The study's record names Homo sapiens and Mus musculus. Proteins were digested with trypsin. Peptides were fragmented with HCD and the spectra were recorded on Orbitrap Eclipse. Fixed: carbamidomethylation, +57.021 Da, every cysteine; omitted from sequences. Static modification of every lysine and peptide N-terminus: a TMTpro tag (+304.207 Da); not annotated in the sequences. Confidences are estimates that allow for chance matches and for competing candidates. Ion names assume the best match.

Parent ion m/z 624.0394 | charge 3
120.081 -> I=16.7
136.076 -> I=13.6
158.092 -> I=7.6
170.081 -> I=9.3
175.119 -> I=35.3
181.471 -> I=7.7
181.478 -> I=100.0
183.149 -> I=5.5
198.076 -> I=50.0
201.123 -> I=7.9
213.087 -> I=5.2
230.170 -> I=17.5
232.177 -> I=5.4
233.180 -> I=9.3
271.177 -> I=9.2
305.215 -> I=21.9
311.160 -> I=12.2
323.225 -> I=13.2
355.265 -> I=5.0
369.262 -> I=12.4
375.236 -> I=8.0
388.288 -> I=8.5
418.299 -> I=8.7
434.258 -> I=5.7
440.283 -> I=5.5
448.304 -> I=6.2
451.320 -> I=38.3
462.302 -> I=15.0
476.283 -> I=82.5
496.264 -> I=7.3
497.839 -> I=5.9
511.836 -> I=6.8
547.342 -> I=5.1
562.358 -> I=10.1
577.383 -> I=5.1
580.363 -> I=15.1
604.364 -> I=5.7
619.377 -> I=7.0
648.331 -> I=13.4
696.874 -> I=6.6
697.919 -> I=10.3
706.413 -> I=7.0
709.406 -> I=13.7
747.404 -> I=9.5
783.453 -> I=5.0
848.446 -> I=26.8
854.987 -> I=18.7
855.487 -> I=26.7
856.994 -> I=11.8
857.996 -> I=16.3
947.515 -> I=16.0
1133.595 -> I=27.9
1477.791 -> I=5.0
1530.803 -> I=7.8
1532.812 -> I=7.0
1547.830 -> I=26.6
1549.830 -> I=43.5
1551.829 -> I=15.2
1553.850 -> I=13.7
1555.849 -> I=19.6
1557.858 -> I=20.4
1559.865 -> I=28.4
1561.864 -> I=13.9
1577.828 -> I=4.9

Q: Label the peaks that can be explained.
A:
- 158.09: y1-NH3
- 175.12: y1
- 271.18: y2-NH3
- 305.22: tag ion
- 369.26: b1^2
- 375.24: y3
- 462.30: b2^2
- 476.28: y4
- 511.84: b3^2
- 562.36: b4^2
- 648.33: y6
- 697.92: b7^2
- 747.40: y7
- 848.45: y8
- 947.52: y9
- 1133.60: y10

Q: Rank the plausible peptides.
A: {"KWVTVGDTSLR": 0.99}

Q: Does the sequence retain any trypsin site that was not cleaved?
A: 1, C-terminal to K1.